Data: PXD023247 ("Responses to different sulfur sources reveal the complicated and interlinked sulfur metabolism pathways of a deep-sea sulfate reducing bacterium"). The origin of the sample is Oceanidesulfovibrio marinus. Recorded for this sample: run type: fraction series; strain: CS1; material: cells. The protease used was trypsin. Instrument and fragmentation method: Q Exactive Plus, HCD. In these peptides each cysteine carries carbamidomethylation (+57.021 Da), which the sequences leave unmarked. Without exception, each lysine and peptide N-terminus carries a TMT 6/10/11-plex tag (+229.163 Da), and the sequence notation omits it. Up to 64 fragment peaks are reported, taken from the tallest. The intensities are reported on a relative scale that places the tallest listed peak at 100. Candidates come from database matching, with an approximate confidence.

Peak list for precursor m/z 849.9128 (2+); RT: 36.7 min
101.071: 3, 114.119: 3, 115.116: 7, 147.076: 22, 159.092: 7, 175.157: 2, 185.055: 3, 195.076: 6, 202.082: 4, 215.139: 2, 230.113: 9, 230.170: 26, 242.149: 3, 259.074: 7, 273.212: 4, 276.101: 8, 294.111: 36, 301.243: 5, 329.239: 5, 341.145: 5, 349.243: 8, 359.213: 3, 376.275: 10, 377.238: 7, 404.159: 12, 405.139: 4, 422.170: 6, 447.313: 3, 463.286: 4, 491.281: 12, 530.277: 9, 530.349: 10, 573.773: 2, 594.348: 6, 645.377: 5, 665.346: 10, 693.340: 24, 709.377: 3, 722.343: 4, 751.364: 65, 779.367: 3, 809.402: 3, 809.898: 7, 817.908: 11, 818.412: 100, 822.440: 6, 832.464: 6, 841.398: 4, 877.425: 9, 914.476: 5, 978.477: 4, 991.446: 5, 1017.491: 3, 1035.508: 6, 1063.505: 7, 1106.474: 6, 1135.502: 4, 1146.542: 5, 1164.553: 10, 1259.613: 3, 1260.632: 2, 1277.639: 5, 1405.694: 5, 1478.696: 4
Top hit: EGNYPSWTLQM(+15.99)Q (probable, 90%)
Modified residues: oxidation on M11; Chemical formula: C72[13C]4H112N17[15N]O24S; Calculated mass: 1697.7922 Da; Precursor mass error: +11.1 ppm; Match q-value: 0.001; Observed mass: 1697.811 Da; Specificity: one end was not made by the enzyme
Labelled peaks: 101.07 [immonium Q], 147.08 [y1], 159.09 [immonium W], 230.11 [y2-CH4SO], 230.17 [cleaved tag], 276.10 [y2-H2O], 294.11 [y2], 359.21 [b1], 404.16 [y3-H2O], 405.14 [y3-NH3], 422.17 [y3], 530.28 [b3], 665.35 [a4], 693.34 [b4], 817.91 [parent-CH4SO²⁺], 877.43 [b6], 1035.51 [a7], 1063.51 [b7], 1146.54 [b8-H2O], 1164.55 [b8], 1277.64 [b9], 1405.69 [b10]